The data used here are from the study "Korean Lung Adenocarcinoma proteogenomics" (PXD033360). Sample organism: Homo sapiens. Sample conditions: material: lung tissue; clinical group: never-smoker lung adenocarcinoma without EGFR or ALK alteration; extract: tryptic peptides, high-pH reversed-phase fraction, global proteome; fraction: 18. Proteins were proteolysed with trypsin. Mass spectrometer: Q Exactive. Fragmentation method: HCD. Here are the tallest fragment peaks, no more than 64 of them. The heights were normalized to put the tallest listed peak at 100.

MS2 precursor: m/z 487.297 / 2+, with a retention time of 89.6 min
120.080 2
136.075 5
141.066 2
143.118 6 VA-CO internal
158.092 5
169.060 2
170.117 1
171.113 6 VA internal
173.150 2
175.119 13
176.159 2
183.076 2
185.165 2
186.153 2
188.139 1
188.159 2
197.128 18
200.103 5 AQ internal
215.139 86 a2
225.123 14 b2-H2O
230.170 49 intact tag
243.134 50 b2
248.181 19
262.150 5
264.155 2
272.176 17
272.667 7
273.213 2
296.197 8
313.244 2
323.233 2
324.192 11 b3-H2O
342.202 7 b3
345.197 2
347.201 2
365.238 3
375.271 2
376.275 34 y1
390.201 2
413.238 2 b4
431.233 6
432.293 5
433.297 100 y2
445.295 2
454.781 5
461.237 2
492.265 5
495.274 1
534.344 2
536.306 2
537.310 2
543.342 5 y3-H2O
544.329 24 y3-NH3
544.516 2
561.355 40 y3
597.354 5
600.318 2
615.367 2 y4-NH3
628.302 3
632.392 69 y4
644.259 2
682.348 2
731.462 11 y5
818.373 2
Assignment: ELVAQGK(+229.16) (confidence 0.95)
Modified residues: a TMT 6/10/11-plex tag on K7 | Molecular formula: C40[13C]4H77N10[15N]O13 | Monoisotopic mass: 972.5807 Da